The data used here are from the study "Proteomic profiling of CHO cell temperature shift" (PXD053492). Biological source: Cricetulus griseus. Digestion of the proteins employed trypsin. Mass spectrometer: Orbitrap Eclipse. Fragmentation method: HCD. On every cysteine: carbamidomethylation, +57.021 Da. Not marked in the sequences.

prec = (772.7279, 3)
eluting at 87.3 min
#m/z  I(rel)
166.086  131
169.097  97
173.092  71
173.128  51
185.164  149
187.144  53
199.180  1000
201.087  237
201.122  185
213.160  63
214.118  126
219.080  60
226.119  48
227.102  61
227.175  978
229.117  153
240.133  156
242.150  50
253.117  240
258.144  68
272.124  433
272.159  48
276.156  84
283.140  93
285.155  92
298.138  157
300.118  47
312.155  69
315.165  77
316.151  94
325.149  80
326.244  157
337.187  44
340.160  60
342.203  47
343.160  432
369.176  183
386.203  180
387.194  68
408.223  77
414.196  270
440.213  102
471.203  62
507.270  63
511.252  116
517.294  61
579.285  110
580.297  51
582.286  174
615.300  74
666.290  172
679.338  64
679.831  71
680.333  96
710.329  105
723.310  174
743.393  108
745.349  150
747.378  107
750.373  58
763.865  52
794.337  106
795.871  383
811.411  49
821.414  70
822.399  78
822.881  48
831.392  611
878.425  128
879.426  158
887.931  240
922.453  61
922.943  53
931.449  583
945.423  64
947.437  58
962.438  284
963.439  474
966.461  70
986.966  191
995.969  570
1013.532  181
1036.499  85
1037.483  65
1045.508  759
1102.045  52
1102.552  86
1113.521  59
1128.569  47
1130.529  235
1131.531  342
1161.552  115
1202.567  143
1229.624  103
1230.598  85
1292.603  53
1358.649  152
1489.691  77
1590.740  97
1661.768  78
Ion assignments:
y2: 276.156
y4: 517.294
y6: 743.393
y8: 1013.532
y8++: 507.270
y9: 1128.569
y10: 1229.624
y10++: 615.300
y11: 1358.649
y11++: 679.831
y12: 1489.691
y12++: 745.349
y13: 1590.740
y13++: 795.871
y14: 1661.768
y14++: 831.392
y15++: 887.931
y16++: 931.449
y17++: 995.969
y18++: 1045.508
y19++: 1102.045
b2: 227.175
b3: 326.244
y2-H2O: 258.144
y3-H2O: 386.203
y14-NH3++: 822.881
y15-NH3++: 879.426
y16-H2O++: 922.453
y16-NH3++: 922.943
y17-H2O++: 986.966
y18-H2O++: 1036.499
a2: 199.180
internal-AT: 173.092
internal-SL-CO: 173.128
internal-LV-CO: 185.164
internal-SL: 201.122
internal-LV: 213.160
internal-PE: 227.102
internal-VE: 229.117
internal-LQ: 242.150
internal-SLA: 272.159
internal-VES-H2O: 298.138
internal-VES: 316.151
internal-LVE: 342.203
y11++ 13C: 680.333
y19++ 13C: 1102.552
Best candidate: LLVESLATMETDNRPELQEK
P(correct): 99%
Modified residues: none; Molecular formula: C98H166N26O36S; Intensity explained: 56%; Backbone bonds with an ion: 15 of 19; Order not shown by the fragments: N13-R14, P15-E16, L17-Q18, E19-K20